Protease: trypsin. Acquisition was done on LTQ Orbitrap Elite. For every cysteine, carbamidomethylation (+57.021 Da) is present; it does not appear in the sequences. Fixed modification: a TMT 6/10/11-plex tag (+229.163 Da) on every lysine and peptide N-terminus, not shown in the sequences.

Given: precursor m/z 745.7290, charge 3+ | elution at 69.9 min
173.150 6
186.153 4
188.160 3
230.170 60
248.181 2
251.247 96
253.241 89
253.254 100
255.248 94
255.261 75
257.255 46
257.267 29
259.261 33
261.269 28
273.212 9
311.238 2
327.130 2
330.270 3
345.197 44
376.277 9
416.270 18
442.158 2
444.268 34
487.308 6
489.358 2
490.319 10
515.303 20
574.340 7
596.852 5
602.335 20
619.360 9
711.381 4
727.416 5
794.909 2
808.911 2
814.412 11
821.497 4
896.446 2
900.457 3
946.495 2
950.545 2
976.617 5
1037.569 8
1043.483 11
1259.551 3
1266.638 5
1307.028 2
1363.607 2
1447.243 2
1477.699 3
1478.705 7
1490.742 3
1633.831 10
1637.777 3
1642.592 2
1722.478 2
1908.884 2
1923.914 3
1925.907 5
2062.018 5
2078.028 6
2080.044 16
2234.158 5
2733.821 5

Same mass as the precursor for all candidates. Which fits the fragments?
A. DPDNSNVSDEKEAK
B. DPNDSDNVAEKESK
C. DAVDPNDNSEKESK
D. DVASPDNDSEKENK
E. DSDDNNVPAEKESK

Selected: D, DVASPDNDSEKENK. Count of matched b and y ions: 2 for A, 2 for B, 3 for C, 15 for D and 2 for E.

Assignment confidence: confident
Peak annotations: tag ion (230.170) | int. PDN (327.130) | b1 (345.197) | y1 (376.277) | a2 (416.270) | int. PDND (442.158) | b2 (444.268) | a3 (487.308) | y2 (490.319) | b3 (515.303) | a4 (574.340) | y6^2 (596.852) | b4 (602.335) | y3 (619.360) | y8^2 (711.381) | b11^2 (808.911) | b6 (814.412) | y4 (976.617) | b8 (1043.483) | b10 (1259.551) | y10 (1633.831)